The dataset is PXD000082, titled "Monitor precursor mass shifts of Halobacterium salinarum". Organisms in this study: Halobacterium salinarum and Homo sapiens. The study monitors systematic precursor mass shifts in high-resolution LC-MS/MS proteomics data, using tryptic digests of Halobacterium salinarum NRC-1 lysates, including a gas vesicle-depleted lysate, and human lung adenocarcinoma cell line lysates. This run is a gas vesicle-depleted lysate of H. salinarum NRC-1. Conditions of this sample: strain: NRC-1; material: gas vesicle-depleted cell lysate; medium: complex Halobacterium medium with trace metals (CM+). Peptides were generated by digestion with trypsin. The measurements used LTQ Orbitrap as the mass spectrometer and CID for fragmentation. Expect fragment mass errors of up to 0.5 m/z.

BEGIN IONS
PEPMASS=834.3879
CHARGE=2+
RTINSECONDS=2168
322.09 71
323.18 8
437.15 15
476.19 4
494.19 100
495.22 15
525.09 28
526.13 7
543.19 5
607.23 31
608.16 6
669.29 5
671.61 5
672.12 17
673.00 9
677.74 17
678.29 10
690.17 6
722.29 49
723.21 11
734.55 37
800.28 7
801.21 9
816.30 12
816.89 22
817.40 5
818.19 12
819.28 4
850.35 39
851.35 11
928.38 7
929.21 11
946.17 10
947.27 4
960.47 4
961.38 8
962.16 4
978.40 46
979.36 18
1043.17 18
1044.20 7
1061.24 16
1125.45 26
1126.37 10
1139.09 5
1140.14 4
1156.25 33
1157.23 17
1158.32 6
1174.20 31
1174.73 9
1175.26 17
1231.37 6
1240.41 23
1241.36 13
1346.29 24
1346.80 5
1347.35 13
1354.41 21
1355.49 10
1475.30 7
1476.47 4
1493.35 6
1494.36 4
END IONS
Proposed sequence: EAINDFQQDIGDFR
Estimated probability: 0.99
Molecular formula: C72H106N20O26
Monoisotopic mass: 1666.7587 Da
Precursor error: +1.5 ppm
Intensity explained: 70%
Bonds covered: 11 of 13
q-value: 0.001
Protein's organism: Halobacterium salinarum
Neutral mass: 1666.761 Da
Fragment ions: 322.09 y_2; 437.15 y_3; 476.19 y_4-H2O; 494.19 y_4; 495.22 y_4 iso1; 525.09 b_5-H2O; 543.19 b_5; 607.23 y_5; 608.16 y_5 iso1; 672.12 b_6-H2O; 673.00 b_6-H2O iso1; 677.74 y_11(2+); 690.17 b_6; 722.29 y_6; 723.21 y_6 iso1; 734.55 y_12(2+); 800.28 b_7-H2O; 801.21 b_7-NH3; 818.19 b_7; 819.28 b_7 iso1; 850.35 y_7; 851.35 y_7 iso1; 928.38 b_8-H2O; 960.47 y_8-H2O; 961.38 y_8-NH3; 978.40 y_8; 979.36 y_8 iso1; 1061.24 b_9; 1125.45 y_9; 1126.37 y_9 iso1; 1231.37 b_11; 1240.41 y_10; 1241.36 y_10 iso1; 1354.41 y_11; 1355.49 y_11 iso1